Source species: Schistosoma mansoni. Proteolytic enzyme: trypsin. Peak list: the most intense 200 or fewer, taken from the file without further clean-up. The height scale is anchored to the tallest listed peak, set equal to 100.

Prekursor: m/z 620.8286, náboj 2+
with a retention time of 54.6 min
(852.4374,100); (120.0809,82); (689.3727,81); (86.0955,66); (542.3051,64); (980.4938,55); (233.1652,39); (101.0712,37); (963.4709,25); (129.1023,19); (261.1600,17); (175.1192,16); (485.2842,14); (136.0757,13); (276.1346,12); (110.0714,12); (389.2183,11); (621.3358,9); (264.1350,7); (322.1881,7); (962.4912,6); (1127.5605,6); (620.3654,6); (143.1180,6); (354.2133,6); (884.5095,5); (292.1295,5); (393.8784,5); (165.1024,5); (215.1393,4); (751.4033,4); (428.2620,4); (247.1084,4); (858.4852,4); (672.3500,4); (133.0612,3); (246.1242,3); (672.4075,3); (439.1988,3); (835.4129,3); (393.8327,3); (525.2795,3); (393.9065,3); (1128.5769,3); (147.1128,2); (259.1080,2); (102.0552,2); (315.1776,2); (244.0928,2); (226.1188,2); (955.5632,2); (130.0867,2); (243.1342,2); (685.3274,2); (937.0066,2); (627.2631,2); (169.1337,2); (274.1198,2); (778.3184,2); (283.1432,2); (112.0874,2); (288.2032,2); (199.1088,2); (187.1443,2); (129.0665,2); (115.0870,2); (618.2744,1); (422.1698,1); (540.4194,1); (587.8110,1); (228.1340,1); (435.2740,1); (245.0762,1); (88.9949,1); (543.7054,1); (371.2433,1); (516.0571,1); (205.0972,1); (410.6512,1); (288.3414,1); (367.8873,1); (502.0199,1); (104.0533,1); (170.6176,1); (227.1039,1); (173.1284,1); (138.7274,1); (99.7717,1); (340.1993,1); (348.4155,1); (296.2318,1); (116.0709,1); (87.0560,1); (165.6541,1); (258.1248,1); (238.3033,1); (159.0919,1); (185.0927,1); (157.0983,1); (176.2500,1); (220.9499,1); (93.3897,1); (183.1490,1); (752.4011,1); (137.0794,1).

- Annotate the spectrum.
  y_1 175.1192; y_3 371.2433; y_4 428.2620; y_5 485.2842; y_6 542.3051; y_7 689.3727; y_8 852.4374; y_9 980.4938; y_10 1127.5605; b_2 261.1600; b_3 389.2183; y_3-NH3 354.2133; y_6-NH3 525.2795; y_7-NH3 672.3500; y_8-NH3 835.4129; y_9-NH3 963.4709; a_2 233.1652; internal FG 205.0972; internal QY-CO 264.1350; internal FQ 276.1346; internal QY 292.1295; internal FQY 439.1988; immonium L/I 86.0955; immonium Q 101.0712; immonium R-NH3 112.0874; immonium F 120.0809; immonium Y 136.0757; immonium Y M+1 137.0794

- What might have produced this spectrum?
  LFQYFGGGPVR (very high, 99%)